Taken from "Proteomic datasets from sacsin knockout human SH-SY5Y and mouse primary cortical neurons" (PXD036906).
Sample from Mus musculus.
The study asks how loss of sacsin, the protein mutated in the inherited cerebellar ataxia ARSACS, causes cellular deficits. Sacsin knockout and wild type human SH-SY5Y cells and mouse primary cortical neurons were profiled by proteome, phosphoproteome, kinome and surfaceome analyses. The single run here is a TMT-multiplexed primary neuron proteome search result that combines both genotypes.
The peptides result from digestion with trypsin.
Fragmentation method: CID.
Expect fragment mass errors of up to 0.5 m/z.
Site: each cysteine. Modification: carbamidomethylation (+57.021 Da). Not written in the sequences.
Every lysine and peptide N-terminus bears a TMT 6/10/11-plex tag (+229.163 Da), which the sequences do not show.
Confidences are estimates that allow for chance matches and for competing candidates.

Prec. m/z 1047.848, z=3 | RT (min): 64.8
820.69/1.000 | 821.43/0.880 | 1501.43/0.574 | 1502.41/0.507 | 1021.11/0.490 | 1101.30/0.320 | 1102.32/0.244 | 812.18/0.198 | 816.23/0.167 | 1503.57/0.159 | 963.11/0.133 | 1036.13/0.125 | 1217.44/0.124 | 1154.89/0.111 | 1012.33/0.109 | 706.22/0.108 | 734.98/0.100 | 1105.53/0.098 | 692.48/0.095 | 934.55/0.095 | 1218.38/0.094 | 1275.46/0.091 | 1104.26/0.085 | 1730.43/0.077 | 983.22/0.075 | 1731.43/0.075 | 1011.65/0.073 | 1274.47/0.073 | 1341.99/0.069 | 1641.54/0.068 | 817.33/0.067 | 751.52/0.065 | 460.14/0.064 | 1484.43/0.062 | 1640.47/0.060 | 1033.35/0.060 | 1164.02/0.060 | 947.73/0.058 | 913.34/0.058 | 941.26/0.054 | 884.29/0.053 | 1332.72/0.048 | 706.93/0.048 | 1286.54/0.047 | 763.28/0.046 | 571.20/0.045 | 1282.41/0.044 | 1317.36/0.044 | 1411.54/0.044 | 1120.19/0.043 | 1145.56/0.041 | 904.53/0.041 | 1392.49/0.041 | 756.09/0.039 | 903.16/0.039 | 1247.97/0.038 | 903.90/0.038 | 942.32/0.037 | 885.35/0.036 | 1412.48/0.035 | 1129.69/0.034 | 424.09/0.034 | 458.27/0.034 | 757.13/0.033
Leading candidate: EVLGQQGYIGHGGDPSSEPTSPASTPSTR
Confidence: confident
Chemical formula: C130[13C]4H210N37[15N]O49
Calculated mass: 3140.5213 Da
Explained intensity: 68%
Protein match: Tripartite motif-containing protein 46 (Trim46, Q7TNM2)
Precursor neutral mass: 3140.522 Da
Residues whose order the peaks leave open: E1-L3, G4-Q5, P15-S16, S17-E18, P19-T20, P22-T25, P26-R29
Interpreted peaks: y4+ 460.14, b3+ 571.20, b11++ 706.22, b12++ 734.98, b5+ 756.09, b13++ 763.28, b14-NH3++ or b14-H2O++ 812.18, y8+ 816.23, y8+ 13C 817.33, b14++ 820.69, b6+ 884.29, b6+ 13C 885.35, y9+ 903.16, b16-H2O++ 903.90, y19++ 934.55, b7+ 941.26, b7+ 13C 942.32, y20++ 963.11, b18-NH3++ or b18-H2O++ 1012.33, b18++ 1021.11, y11+ 1101.30, y11+ 13C 1102.32, b8+ 1104.26, b21-NH3++ or b21-H2O++ 1154.89, b9+ 1217.44, b9+ 13C 1218.38, b10+ 1274.47, y13+ 1317.36, b11+ 1411.54, b11+ 13C 1412.48, y15+ 1501.43, y15+ 13C 1502.41, b14+ 1640.47, b14+ 13C 1641.54, y18+ 1730.43, y18+ 13C 1731.43